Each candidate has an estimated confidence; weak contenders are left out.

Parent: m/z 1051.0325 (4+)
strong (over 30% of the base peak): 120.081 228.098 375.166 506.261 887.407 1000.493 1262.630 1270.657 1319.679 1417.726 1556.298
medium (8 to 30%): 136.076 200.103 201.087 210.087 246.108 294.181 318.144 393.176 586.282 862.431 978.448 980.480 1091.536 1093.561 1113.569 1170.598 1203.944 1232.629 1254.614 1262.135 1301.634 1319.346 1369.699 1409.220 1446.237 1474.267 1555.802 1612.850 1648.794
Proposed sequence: [+57.0215]-STFLSEQQLYLPTLGIENKPHVAFEMGLLGNSGMFFK
P(correct): 0.40
Neutral mass: 4200.101 Da
Peak assignments: y26^2+ (1417.726) | y8 (887.407) | imm(F) (120.081) | y35^3+ isotope (1319.679) | b3-H2O (375.166) | y23^2+ isotope (1262.630) | b2-H2O (228.098) | y9 (1000.493) | y28^2+ isotope (1556.298) | b4 (506.261) | y11 (1170.598) | y33^3+ (1232.629) | b3 (393.176) | b2 (246.108) | b9 (1091.536) | imm(Y) (136.076) | y23^2+ (1262.135) | b8 (978.448) | y2 (294.181) | y27^2+ (1474.267) | y12 (1301.634) | y35^3+ (1319.346) | y28^2+ (1555.802) | b10 (1254.614) | y10 (1113.569) | y26-NH3^2+ (1409.220) | y15 (1648.794)

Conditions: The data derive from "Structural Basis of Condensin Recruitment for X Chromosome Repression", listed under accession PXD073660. Species sampled: Caenorhabditis elegans. Sample details: treatment: BS3 cross-linking; dose: 0.5 mM BS3; extract: in-gel trypsin digest of cross-linked bands. Cleavage enzyme: trypsin. Acquisition instrument: Orbitrap Ascend.